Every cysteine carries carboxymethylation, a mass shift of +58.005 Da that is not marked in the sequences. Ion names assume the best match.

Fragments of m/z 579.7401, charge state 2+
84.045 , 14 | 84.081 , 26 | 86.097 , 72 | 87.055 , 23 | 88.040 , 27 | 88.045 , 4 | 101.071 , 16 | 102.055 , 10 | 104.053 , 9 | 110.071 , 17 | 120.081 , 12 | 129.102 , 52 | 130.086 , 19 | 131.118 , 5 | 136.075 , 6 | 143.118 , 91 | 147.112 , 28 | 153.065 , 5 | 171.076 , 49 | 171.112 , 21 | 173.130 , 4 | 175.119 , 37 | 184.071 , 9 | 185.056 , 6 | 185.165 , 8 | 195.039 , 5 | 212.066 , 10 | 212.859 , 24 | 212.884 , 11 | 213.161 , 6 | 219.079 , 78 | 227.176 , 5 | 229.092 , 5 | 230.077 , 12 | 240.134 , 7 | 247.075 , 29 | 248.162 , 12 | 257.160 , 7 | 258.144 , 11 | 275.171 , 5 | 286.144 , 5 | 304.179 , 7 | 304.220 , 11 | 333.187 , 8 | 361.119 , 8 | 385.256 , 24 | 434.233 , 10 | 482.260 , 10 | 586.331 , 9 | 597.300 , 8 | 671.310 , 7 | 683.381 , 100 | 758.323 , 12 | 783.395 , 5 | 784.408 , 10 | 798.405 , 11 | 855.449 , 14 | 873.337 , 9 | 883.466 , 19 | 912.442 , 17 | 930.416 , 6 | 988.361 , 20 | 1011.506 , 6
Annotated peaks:
y1 +R	175.119
y3 +SA	333.187
y4 +T	434.233
y5 +Y	597.300
y6 +C	758.323
y7 +D	873.337
y8 +D	988.361
b2 +GI	171.112
b3 +D	286.144
a2	143.118
a3	258.144
immonium L/I	86.097
immonium D	88.040
immonium Y	136.075
Sequence: GIDDCYTSAR
ID confidence: 0.95
Chemical formula: C46H71N13O20S | Monoisotopic mass: 1157.4659 Da | Precursor mass error: -0.2 ppm | Share of listed intensity explained: 30% | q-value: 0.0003 | Order taken from the database: G1-I2, S8-A9

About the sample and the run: Organisms in this study: Callithrix jacchus and Mus musculus. Recorded for this sample: health: normal; time: adult; extract: postsynaptic density fraction. The protease used was trypsin. Fragmentation was carried out by HCD, with Q Exactive HF-X as the instrument.